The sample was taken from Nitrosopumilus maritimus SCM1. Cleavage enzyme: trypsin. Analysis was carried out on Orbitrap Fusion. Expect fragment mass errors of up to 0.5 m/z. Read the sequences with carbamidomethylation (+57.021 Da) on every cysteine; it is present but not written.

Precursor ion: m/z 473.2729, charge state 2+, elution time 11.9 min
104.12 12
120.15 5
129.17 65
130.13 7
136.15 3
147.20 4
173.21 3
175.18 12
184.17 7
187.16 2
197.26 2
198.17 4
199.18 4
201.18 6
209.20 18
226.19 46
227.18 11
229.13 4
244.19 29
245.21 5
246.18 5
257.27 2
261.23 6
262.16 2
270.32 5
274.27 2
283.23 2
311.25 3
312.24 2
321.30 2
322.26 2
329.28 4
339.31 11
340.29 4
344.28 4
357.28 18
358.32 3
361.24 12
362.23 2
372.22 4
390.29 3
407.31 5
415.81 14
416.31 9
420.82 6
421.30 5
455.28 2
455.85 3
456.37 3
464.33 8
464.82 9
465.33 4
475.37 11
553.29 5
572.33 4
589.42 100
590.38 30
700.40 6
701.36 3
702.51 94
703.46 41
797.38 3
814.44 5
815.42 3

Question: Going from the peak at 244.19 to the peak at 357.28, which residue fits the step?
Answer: The observed gap, 113.09, agrees with the residue mass of leucine or isoleucine (L/I), 113.08.

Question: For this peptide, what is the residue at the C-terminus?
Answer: Arginine (R).

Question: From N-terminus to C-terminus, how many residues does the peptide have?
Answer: It contains 8 residues.

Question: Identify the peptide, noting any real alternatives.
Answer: DKIDISVR
Assignment confidence: 99%

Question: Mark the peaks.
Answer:
175.18 y1
274.27 y2
361.24 y3
589.42 y5
702.51 y6
415.81 y7++
244.19 b2
357.28 b3
257.27 y2-NH3
344.28 y3-NH3
456.37 y4-H2O
572.33 y5-NH3
226.19 b2-H2O
339.31 b3-H2O
455.28 b4-NH3
329.28 a3
358.32 b3 iso1
362.23 y3 iso1
590.38 y5 iso1
703.46 y6 iso1

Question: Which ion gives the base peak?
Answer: That's y5 at m/z 589.42, in other words the last 5 residues (DISVR), charge 1+.